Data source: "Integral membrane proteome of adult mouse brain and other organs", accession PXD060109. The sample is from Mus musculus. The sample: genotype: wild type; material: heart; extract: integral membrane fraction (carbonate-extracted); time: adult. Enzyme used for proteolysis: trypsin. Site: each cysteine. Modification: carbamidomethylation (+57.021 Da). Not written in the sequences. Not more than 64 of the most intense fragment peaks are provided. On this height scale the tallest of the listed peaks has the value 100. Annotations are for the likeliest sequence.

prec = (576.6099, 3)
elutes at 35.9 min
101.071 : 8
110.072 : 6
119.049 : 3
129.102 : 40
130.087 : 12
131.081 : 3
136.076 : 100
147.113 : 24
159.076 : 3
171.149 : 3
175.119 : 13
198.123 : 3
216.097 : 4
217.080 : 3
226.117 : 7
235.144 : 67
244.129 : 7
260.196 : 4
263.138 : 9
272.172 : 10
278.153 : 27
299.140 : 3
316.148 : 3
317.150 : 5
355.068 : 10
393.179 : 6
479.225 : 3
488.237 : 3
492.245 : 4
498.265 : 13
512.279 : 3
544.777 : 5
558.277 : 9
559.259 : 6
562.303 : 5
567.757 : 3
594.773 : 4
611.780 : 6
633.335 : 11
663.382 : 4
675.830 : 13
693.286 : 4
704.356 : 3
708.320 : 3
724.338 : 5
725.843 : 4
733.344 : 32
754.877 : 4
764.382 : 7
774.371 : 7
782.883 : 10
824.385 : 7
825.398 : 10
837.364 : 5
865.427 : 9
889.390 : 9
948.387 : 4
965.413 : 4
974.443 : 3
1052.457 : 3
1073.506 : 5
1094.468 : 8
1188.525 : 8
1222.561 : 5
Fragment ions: 101.071 imm Q, 129.102 y1-H2O, 130.087 y1-NH3, 136.076 imm Y, 147.113 y1, 217.080 ES internal, 235.144 a2, 244.129 N(+0.98)K internal, 263.138 b2, 278.153 y2, 316.148 SEV internal, 393.179 y3, 492.245 y4, 611.780 y10 2+, 675.830 y11 2+, 708.320 y6, 724.338 y12-H2O 2+, 725.843 b12 2+, 733.344 y12 2+, 774.371 y13-NH3 2+, 782.883 y13 2+, 837.364 y7, 948.387 y8-NH3, 965.413 y8, 1094.468 y9, 1222.561 y10
Peptide: YVN(+0.98)KKEQESEVDMK, 99%
Elemental formula: C73H118N18O28S; Mass error: -0.3 ppm; Explained intensity: 66%; Cleavages seen: 12 of 13; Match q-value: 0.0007; Protein: NADH dehydrogenase [ubiquinone] iron-sulfur protein 8, mitochondrial (Ndufs8, Q8K3J1); Protein positions: 38-51; Precursor neutral mass: 1726.808 Da; Order not fixed by the main ion series: S9-E10